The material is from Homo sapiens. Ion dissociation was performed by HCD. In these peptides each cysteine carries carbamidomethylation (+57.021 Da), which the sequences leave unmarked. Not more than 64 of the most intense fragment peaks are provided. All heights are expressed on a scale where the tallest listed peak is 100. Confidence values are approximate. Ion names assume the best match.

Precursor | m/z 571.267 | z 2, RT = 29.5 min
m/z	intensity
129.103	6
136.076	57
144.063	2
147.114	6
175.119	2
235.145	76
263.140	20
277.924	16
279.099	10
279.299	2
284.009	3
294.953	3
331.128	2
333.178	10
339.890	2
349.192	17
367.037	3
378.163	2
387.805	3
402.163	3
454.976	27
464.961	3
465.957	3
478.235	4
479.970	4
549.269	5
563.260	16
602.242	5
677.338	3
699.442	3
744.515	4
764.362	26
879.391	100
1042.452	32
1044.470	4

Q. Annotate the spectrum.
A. 147.114 [y1 +K]; 349.192 [y3 +AM]; 478.235 [y4 +E]; 549.269 [y5 +A]; 677.338 [y6 +Q]; 764.362 [y7 +S]; 879.391 [y8 +D]; 1042.452 [y9 +Y]; 263.140 [b2 +VY]; 378.163 [b3 +D]; 129.103 [y1-H2O]; 235.145 [a2]; 279.099 [int. YD]; 331.128 [int. DSQ]; 402.163 [int. DSQA]; 136.076 [imm. Y]

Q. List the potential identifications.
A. VYDSQAEAMK
Confidence in the match: firm, 99%

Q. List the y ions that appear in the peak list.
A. y1, y3, y4, y5, y6, y7, y8 and y9.